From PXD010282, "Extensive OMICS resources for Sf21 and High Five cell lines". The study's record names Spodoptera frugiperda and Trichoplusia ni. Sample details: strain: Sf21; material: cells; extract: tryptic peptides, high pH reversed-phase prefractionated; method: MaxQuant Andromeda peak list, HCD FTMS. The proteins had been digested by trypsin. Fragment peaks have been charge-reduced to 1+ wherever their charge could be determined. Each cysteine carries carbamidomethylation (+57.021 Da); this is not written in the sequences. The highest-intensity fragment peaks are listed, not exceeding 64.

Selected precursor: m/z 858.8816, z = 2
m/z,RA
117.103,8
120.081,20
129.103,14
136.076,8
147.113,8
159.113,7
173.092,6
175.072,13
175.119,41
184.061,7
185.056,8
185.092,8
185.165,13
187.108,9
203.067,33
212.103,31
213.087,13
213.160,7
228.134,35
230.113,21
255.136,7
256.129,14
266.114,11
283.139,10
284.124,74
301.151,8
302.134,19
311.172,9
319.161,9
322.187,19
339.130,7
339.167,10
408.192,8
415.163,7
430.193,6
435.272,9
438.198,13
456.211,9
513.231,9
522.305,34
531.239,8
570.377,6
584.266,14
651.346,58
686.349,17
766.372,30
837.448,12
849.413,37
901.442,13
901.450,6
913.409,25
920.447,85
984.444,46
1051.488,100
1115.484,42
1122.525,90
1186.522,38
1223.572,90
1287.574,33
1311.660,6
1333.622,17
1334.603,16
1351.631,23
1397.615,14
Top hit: DSVQTAMAM[+15.9949]DESLFR, 99%
Mods: oxidation on M9
Monoisotopic mass: 1715.7495 Da
Intensity explained: 80%
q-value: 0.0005
Measured neutral mass: 1715.749 Da
Identified fragments: 175.119 y_1 | 322.187 y_2 | 435.272 y_3 | 522.305 y_4 | 651.346 y_5 | 766.372 y_6 | 913.409 y_7 | 984.444 y_8 | 1115.484 y_9 | 1186.522 y_10 | 1287.574 y_11 | 203.067 b_2 | 302.134 b_3 | 430.193 b_4 | 531.239 b_5 | 849.413 y_7-CH4SO | 920.447 y_8-CH4SO | 1051.488 y_9-CH4SO | 1122.525 y_10-CH4SO | 1223.572 y_11-CH4SO | 1351.631 y_12-CH4SO | 1397.615 y_12-H2O | 185.056 b_2-H2O | 284.124 b_3-H2O | 513.231 b_5-H2O | 584.266 b_6-H2O | 175.072 a_2 | 159.113 int. SV-CO | 173.092 int. TA | 187.108 int. SV | 212.103 int. QT-H2O | 228.134 int. VQ | 230.113 int. QT | 283.139 int. QTA-H2O | 301.151 int. QTA | 120.081 imm F